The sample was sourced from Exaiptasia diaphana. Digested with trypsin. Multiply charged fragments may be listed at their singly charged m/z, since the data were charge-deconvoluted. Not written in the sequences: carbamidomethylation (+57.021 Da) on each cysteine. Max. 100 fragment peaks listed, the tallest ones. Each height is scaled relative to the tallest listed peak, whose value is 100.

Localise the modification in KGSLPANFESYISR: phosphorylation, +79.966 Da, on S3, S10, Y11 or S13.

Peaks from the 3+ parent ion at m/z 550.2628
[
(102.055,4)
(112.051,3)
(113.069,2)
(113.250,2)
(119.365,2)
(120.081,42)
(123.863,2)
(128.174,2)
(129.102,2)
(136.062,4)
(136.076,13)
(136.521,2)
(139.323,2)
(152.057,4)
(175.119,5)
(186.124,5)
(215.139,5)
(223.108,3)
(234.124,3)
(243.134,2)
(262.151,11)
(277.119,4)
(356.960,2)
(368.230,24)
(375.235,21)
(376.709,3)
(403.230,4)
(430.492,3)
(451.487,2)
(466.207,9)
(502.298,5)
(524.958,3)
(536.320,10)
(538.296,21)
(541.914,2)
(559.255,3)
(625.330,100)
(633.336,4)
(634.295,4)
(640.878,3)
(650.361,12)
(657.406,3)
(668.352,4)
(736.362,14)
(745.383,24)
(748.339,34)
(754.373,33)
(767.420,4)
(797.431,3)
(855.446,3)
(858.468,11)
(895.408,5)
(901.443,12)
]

The residue carrying it is S3: KGS[Phospho]LPANFESYISR. The ions y5 at 625.330, b7 at 748.339 and y6 at 754.373 fit S3 and not S10. A modification at S3 accounts for y5 at 625.330, b7 at 748.339 and y6 at 754.373, whereas one at Y11 does not. Ion evidence (y5 at 625.330, b7 at 748.339 and y6 at 754.373) fits S3, not S13.

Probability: 99%
Annotation: 175.119 (y1), 262.151 (y2), 375.235 (y3), 538.296 (y4), 625.330 (y5), 754.373 (y6), 901.443 (y7), 186.124 (b2), 466.207 (b4), 634.295 (b6), 748.339 (b7), 895.408 (b8), 736.362 (y6-H2O), 368.230 (b4-H3PO4), 536.320 (b6-H3PO4), 650.361 (b7-H3PO4), 797.431 (b8-H3PO4), 277.119 (int FE), 559.255 (int PANFE), 102.055 (immonium E), 120.081 (immonium F), 136.076 (immonium Y)